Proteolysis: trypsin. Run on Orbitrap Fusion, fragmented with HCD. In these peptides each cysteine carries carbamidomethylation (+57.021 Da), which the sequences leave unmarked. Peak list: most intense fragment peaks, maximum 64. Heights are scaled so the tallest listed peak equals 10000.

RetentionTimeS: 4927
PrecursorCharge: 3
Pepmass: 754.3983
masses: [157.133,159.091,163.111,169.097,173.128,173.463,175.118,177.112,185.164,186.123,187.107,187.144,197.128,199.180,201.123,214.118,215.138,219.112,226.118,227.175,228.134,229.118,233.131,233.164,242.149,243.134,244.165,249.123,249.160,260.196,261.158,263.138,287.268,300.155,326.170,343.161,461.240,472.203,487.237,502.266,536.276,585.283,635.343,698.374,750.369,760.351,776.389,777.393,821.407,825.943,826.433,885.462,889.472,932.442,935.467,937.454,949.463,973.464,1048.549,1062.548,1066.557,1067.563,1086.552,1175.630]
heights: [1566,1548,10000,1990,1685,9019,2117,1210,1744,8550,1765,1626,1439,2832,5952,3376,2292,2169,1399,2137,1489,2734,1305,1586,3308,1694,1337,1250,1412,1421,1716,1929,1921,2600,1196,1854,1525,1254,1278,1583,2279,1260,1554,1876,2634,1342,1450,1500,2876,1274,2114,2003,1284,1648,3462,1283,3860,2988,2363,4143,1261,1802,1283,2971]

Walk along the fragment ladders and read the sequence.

The precursor ion (m/z 754.3983, charge 3+) has a neutral mass of 2260.173 Da.

y ions in order from the C-terminus, measured from water plus a proton (19.018):
y2 260.196: +241.178 = tentatively K + L/I, order unknown
y4 536.276: +276.080 = tentatively E + M(+15.99), order unknown
y5 635.343: +99.067 = V
y6 750.369: +115.026 = D
y7 821.407: +71.038 = A
y8 949.463: +128.056 = Q
y9 1062.548: +113.085 = L/I
y10 1175.630: +113.082 = L/I
Step from the final y ion to the whole peptide (MH+): 1085.55 = an unassigned stretch

b ladder, read from the N-terminal end, beginning with a proton (1.007):
b2 214.118: +213.111 = tentatively G + R, or N + V, order unknown
b3 343.161: +129.043 = E
b4 472.203: +129.042 = E
b5 585.283: +113.080 = L/I
b6 698.374: +113.091 = L/I
b7 826.433: +128.059 = Q
b8 973.464: +147.031 = M(+15.99)
b9 1086.552: +113.088 = L/I

Sequence with mass gaps: [213.111]EELLQM[+15.9949]LLLQADV[276.080][241.178]. Read L as L or I.

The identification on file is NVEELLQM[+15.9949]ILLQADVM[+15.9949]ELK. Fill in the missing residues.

213.111: NV, 213.111 by calculation
276.080: M[+15.9949]E, 276.078 by calculation
241.178: LK, 241.179 by calculation
Calculated mass 2260.169 Da; observed 2260.173 Da.

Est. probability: 99%
Explained peaks:
260.20 y2 +LK
536.28 y4 +M[+15.9949]E
635.34 y5 +V
750.37 y6 +D
821.41 y7 +A
949.46 y8 +Q
1062.55 y9 +L
1175.63 y10 +L
214.12 b2 +NV
343.16 b3 +E
472.20 b4 +E
585.28 b5 +L
698.37 b6 +L
826.43 b7 +Q
973.46 b8 +M[+15.9949]
1086.55 b9 +I
885.46 y8-CH4SO
932.44 y8-NH3
186.12 a2
502.27 int(LLQM[+15.9949])